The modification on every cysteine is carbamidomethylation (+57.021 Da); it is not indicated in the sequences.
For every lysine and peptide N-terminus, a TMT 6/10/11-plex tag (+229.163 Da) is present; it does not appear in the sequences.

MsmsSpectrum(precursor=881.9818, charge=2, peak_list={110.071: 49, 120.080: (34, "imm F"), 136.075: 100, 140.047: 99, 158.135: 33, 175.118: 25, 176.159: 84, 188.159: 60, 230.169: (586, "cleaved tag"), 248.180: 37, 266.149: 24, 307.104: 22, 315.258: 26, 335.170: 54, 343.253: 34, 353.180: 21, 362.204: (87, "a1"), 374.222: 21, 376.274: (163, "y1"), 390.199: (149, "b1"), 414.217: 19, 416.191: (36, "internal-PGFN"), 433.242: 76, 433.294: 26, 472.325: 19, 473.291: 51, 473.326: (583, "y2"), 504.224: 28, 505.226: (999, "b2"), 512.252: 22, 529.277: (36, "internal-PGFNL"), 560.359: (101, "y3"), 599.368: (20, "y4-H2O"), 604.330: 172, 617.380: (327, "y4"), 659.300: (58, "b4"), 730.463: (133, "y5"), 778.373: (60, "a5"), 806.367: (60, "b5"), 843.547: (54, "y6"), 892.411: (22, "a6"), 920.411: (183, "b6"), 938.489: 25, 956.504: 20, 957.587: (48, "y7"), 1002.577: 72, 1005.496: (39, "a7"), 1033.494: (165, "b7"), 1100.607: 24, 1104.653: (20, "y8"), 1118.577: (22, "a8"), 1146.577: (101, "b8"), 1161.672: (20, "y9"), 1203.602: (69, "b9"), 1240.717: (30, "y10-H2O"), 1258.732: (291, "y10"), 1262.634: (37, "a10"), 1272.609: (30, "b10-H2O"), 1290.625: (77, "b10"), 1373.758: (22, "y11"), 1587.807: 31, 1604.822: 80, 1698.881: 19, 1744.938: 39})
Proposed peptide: CDPGFNLIGSPK (confidence 0.99)
Modified residues: only the fixed ones; Formula: C73[13C]8H129N17[15N]2O22S; Theoretical neutral mass: 1761.9489 Da; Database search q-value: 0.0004; Protein: Sushi domain-containing protein (NEMVEDRAFT_v1g20002, A7SIF8); Species: Nematostella vectensis; Measured neutral mass: 1761.949 Da

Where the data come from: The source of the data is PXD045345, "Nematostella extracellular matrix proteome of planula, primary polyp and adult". The sample was obtained from Nematostella vectensis. Conditions of this sample: material: decellularized mesoglea (extracellular matrix). The protease used was trypsin. The measurements were made on Q Exactive.